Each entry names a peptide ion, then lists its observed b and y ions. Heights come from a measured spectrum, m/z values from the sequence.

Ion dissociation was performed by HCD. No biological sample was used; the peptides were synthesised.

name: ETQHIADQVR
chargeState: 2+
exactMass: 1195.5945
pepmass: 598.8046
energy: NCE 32
mzs: [175.119,231.098,274.187,359.156,402.246,419.730,483.759,496.215,517.273,534.283,588.310,609.299,680.336,701.394,795.363,838.453,923.422,966.512]
intensities: [19.6,2.3,3.0,4.3,27.3,35.8,3.1,21.1,15.2,10.9,100.0,11.5,3.1,81.8,4.5,53.7,3.2,8.4]
annotation: ["y1","b2","y2","b3","y3","y7^2+","y8^2+","b4","y4","y9^2+","y5","b5","b6","y6","b7","y7","b8","y8"]

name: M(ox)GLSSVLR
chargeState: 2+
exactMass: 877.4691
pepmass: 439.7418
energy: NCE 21
mzs: [175.119,205.064,288.203,318.148,337.713,387.271,405.180,474.303,561.336,591.281,674.420,704.365,731.441]
intensities: [8.2,26.3,7.6,47.5,1.0,5.5,5.2,19.4,100.0,1.0,14.7,1.1,18.1]
annotation: ["y1","b2","y2","b3","y6^2+","y3","b4","y4","y5","b6","y6","b7","y7"]

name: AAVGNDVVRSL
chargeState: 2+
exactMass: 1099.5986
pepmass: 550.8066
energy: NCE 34
mzs: [132.102,143.081,219.134,242.150,299.171,375.235,401.725,413.214,430.235,441.743,474.303,479.769,515.288,528.241,573.372,627.310,688.399,802.442,859.463,882.479,958.532,969.511,1029.569]
intensities: [1.9,29.1,3.7,9.6,3.6,21.0,1.1,1.0,0.5,0.2,33.7,3.7,0.3,1.4,27.9,0.4,19.8,21.8,100.0,1.1,18.5,0.7,1.4]
annotation: ["y1","b2","y2","b3","b4","y3","y7^2+","b5","y8^2+","b9^2+","y4","y9^2+","y10^2+","b6","y5","b7","y6","y7","y8","b9","y9","b10","y10"]

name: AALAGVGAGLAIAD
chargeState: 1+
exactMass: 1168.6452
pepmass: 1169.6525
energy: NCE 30
mzs: [256.166,327.203,384.224,389.203,483.293,540.314,611.351,668.373,687.367,781.457,852.494,965.578]
intensities: [26.8,13.3,66.5,7.4,94.3,64.1,52.5,100.0,15.3,76.8,73.9,8.8]
annotation: ["b3","b4","b5","y4","b6","b7","b8","b9","y8","b10","b11","b12"]

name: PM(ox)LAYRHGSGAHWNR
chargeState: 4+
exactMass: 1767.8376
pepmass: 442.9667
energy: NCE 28
mzs: [175.119,245.095,289.162,306.654,358.180,374.694,393.196,429.217,432.208,443.224,447.550,471.229,475.241,508.924,511.239,543.761,557.936,579.280,589.290,612.300,647.809,670.821,706.340,740.359,762.882,884.412]
intensities: [3.2,5.9,3.5,7.0,1.4,1.4,1.1,0.9,2.7,100.0,2.2,9.7,18.1,25.6,2.6,3.3,11.5,9.1,0.8,3.1,2.1,4.4,10.9,1.2,1.5,0.9]
annotation: ["y1","b2","y2","y4^2+","b3","b6^2+","y10^3+","b4","b12^3+","b7^2+","y11^3+","y12^3+","y3","y13^3+","y9^2+","b10^2+","y14^3+","b11^2+","y10^2+","y4","b12^2+","y11^2+","y12^2+","y6","y13^2+","y8"]

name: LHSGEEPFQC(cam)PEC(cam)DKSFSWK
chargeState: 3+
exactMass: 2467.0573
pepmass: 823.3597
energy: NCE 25
mzs: [147.113,251.150,338.182,391.713,593.253,642.290,653.289,722.305,786.334,897.410,908.395,1025.469,1057.477,1065.948,1109.464,1185.499,1283.573,1443.603]
intensities: [6.7,51.2,5.6,5.0,5.4,13.4,18.2,8.7,4.9,7.5,20.3,9.5,4.9,15.0,100.0,5.9,14.9,10.1]
annotation: ["y1","b2","b3","y6^2+","b10^2+","y10^2+","b6","y11^2+","y12^2+","b8","y14^2+","b9","y8","y17^2+","y18^2+","b10","y10","y11"]

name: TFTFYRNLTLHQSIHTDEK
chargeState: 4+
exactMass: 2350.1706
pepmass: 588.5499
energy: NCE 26
mzs: [147.113,249.123,276.155,315.148,350.171,492.230,522.269,537.276,547.765,604.307,618.987,629.289,654.831,668.010,692.681,701.692,735.696,742.373,750.715,768.394,829.405,957.464]
intensities: [2.7,12.9,8.8,2.5,1.5,1.9,2.0,1.4,5.3,2.6,3.6,3.1,2.9,9.9,10.6,100.0,1.7,1.8,9.6,5.5,2.9,2.5]
annotation: ["y1","b2","y2","y5^2+","b3","y4","b8^2+","b13^3+","y9^2+","y10^2+","y15^3+","y5","y11^2+","y16^3+","b17^3+","y17^3+","b18^3+","y6","y18^3+","y13^2+","y7","y8"]

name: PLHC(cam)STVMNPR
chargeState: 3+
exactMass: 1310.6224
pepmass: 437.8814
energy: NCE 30
mzs: [136.589,174.605,175.119,211.144,254.620,272.172,298.136,308.665,348.203,348.660,386.215,508.234,517.255,551.250,595.266,616.324,696.313,717.371,795.382,804.403,964.434]
intensities: [0.7,0.9,11.7,1.0,4.9,22.6,7.2,0.6,11.8,5.2,32.5,6.3,100.0,3.4,5.0,34.1,17.4,12.9,6.5,4.8,2.9]
annotation: ["y2^2+","b3^2+","y1","b2","b4^2+","y2","b5^2+","y5^2+","b3","b6^2+","y3","b4","y4","y9^2+","b5","y5","b6","y6","b7","y7","y8"]

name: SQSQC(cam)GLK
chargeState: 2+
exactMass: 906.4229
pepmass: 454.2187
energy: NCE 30
mzs: [147.113,216.098,260.197,303.130,317.218,410.703,477.249,605.308,692.340,820.398]
intensities: [12.1,32.9,2.7,0.6,10.9,0.7,16.5,8.0,100.0,0.6]
annotation: ["y1","b2","y2","b3","y3","y7^2+","y4","y5","y6","y7"]

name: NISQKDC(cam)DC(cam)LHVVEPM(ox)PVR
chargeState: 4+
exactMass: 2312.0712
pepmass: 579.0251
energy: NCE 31
mzs: [175.119,186.124,228.134,274.187,308.168,315.166,371.240,518.276,540.287,596.829,615.328,624.292,666.978,676.844,686.293,695.989,733.683,734.358,735.827,744.371,785.361,814.373,843.439,849.882,871.887,935.934,942.508,1079.567]
intensities: [17.0,4.3,26.0,2.0,35.4,1.7,100.0,4.9,6.8,1.5,32.6,9.3,3.8,4.9,11.4,51.3,2.1,7.4,7.4,12.9,6.5,5.8,30.0,18.3,19.0,14.4,13.6,4.1]
annotation: ["y1","y3^2+","b2","y2","y5^2+","b3","y3","y4","y9^2+","y10^2+","y5","y15^3+","y16^3+","y11^2+","b11^2+","y17^3+","y18^3+","y12^2+","b12^2+","y6","b13^2+","y13^2+","y7","b14^2+","y14^2+","y15^2+","y8","y9"]